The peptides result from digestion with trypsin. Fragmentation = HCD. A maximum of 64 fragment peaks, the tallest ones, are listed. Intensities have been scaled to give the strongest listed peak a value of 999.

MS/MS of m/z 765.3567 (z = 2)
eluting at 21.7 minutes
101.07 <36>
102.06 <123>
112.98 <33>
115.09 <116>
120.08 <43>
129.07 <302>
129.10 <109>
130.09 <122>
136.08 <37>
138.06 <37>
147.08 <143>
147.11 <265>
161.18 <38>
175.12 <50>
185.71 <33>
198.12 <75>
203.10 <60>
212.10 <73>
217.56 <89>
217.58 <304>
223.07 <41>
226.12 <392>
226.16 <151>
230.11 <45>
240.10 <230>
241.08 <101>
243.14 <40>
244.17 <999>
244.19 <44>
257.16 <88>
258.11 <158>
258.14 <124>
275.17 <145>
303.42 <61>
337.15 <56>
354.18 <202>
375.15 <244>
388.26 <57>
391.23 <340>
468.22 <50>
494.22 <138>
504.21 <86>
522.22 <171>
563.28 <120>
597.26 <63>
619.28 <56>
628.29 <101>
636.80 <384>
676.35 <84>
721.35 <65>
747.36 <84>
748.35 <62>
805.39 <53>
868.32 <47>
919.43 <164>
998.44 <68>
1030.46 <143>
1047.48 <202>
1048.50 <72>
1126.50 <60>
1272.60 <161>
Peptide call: EQPQQNEC(cam)QIQK
Confidence in the match: 99%
Modifications: carbamidomethylation on C8 | Monoisotopic mass: 1528.6940 Da | Error: +3.2 ppm | Matched intensity: 41% | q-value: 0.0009 | Order not shown by the fragments: E1-Q2, P3-Q4, C8-Q9
Fragment ions: 147.11 = y1; 275.17 = y2; 388.26 = y3; 676.35 = y5; 805.39 = y6; 919.43 = y7; 1047.48 = y8; 1272.60 = y10; 636.80 = y10(2+); 258.11 = b2; 129.10 = y1-H2O; 130.09 = y1-NH3; 257.16 = y2-H2O; 258.14 = y2-NH3; 1030.46 = y8-NH3; 628.29 = y10-NH3(2+); 240.10 = b2-H2O; 241.08 = b2-NH3; 337.15 = b3-H2O; 102.06 = a1; 230.11 = a2; 354.18 = int(QPQ); 468.22 = int(PQQN); 597.26 = int(PQQNE); 101.07 = imm Q